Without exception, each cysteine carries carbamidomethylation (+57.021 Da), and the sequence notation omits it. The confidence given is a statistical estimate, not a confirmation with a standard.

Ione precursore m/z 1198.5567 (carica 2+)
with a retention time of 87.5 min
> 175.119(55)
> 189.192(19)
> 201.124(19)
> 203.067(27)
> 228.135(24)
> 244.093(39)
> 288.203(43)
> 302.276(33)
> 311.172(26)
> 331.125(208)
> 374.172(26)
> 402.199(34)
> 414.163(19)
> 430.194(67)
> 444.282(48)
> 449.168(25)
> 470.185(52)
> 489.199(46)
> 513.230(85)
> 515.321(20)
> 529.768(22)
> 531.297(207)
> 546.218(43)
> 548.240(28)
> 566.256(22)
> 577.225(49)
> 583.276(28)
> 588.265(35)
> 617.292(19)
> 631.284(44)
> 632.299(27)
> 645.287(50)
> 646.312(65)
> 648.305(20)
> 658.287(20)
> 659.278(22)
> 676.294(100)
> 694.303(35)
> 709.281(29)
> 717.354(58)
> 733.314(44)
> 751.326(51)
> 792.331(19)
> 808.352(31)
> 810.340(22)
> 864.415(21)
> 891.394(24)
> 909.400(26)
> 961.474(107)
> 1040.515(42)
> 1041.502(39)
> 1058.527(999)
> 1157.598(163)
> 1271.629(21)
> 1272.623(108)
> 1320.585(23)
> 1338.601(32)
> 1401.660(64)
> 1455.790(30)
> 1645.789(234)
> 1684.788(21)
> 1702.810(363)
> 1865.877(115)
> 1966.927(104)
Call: SDQVTYGPFEDVPPFADGGELR
Match probability: 99%
Modified residues: none
Chemical formula: C107H154N26O37
Theoretical neutral mass: 2395.0968 Da
Intensity explained: 76%
Bond coverage: 16 of 21
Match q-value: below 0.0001
Precursor neutral mass: 2395.099 Da
Annotation:
* 175.119 = y1
* 201.124 = int VT
* 203.067 = b2
* 228.135 = int QV
* 244.093 = int DQ
* 288.203 = y2
* 331.125 = b3
* 374.172 = int PFE
* 402.199 = a4
* 430.194 = b4
* 489.199 = int PFED
* 513.230 = b5-18
* 588.265 = int PFEDV
* 646.312 = y6
* 676.294 = b6-18
* 694.303 = b6
* 717.354 = y7
* 733.314 = b7-18
* 751.326 = b7
* 864.415 = y8
* 961.474 = y9
* 1040.515 = y10-18
* 1041.502 = y10-17
* 1058.527 = y10
* 1157.598 = y11
* 1272.623 = y12
* 1320.585 = b12-18
* 1401.660 = y13
* 1645.789 = y15
* 1684.788 = y16-18
* 1702.810 = y16
* 1865.877 = y17
* 1966.927 = y18

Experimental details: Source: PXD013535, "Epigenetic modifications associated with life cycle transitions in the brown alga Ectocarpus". Sample source (organism): Ectocarpus siliculosus. Sample conditions: strain: Ec32; material: histones from isolated nuclei; extract: acid-extracted histones, SDS-PAGE gel band, protease digest. Proteins were digested with trypsin. Instrument = Q Exactive HF-X; fragmentation = HCD.